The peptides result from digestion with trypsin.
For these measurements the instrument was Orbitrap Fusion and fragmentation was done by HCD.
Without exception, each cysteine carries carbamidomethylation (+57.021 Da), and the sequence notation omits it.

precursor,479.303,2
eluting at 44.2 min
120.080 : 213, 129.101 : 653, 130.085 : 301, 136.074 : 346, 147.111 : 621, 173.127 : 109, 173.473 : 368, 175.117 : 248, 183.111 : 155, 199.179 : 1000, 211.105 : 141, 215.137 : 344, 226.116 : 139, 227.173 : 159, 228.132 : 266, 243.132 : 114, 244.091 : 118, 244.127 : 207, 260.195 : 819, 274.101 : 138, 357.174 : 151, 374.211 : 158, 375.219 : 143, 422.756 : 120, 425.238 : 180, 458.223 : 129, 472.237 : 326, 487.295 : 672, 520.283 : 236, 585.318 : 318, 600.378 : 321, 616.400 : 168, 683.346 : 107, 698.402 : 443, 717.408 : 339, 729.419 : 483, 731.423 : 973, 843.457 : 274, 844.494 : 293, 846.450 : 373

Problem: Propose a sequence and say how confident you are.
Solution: LIDKLDIK
Match confidence: 99%

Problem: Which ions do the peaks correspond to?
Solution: 129.10: y1-H2O, 130.09: y1-NH3, 147.11: y1, 199.18: a2, 227.17: b2, 260.20: y2, 375.22: y3, 422.76: y7^2+, 472.24: internal DKLD, 616.40: y5, 698.40: b6, 731.42: y6

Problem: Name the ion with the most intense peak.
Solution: m/z 199.179 corresponds to a2, i.e. the first 2 residues (LI), charge 1+, minus CO.